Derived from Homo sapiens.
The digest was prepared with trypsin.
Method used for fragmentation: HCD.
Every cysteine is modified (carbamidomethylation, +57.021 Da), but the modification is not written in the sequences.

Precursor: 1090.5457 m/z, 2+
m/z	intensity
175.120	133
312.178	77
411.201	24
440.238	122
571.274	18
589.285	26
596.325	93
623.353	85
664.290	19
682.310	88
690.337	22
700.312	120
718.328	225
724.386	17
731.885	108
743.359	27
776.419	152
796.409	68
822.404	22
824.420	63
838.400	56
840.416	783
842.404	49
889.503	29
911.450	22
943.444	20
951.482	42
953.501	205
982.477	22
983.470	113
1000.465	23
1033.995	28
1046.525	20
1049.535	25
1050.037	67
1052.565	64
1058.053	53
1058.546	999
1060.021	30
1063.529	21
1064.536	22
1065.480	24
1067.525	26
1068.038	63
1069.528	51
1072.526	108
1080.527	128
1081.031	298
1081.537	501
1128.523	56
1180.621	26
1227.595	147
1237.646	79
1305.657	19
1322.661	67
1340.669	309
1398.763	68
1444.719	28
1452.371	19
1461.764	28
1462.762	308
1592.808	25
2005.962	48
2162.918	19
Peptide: LTGSTEEPQGQVLPM[Oxidation]GVQHR
Confidence in the match: 0.99
Molecular formula: C91H150N28O32S | Calculated monoisotopic mass: 2179.0692 Da | Precursor error: +3.5 ppm | Matched intensity: 79% | Taxon: Homo sapiens | Precursor neutral mass: 2179.077 Da
Peaks accounted for: y1 at 175.12 | y2 at 312.18 | int. PQGQ at 411.20 | y3 at 440.24 | b6-18 at 571.27 | b6 at 589.29 | y5 at 596.33 | int. PQGQVL at 623.35 | a7 at 690.34 | b7-18 at 700.31 | b7 at 718.33 | y13^2 at 731.89 | y6 at 743.36 | y7-64 at 776.42 | y14^2 at 796.41 | y7 at 840.42 | y8-64 at 889.50 | y16^2 at 911.45 | b9 at 943.44 | y18-64^2 at 951.48 | y8 at 953.50 | y18^2 at 983.47 | b10 at 1000.47 | y19^2 at 1034.00 | y9 at 1052.57 | precursor-64^2 at 1058.55 | precursor-18^2 at 1081.54 | b11 at 1128.52 | y10 at 1180.62 | b12 at 1227.60 | y11 at 1237.65 | b13-18 at 1322.66 | b13 at 1340.67 | y13-64 at 1398.76 | y13 at 1462.76 | b19 at 2005.96